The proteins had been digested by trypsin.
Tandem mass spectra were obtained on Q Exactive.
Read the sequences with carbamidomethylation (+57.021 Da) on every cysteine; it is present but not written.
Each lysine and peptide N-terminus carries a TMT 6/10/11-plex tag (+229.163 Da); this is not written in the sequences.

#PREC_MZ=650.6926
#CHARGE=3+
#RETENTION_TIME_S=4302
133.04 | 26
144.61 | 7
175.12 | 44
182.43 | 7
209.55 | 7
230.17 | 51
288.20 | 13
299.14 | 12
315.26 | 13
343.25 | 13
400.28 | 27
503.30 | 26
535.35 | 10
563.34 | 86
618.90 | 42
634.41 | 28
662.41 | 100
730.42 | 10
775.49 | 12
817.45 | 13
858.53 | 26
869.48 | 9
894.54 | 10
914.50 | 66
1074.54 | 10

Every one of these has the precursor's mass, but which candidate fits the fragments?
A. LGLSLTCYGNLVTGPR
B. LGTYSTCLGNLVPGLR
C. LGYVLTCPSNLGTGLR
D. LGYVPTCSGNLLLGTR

Answer: C

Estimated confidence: 99%
Annotated peaks: 175.12 [y1], 288.20 [y2], 503.30 [y5], 730.42 [y7], 817.45 [y8], 914.50 [y9], 1074.54 [y10], 343.25 [b1], 400.28 [b2], 563.34 [b3], 662.41 [b4], 775.49 [b5], 858.53 [b6-H2O], 315.26 [a1], 535.35 [a3], 634.41 [a4], 299.14 [int(PSN)], 133.04 [imm C(cam)], 230.17 [whole tag]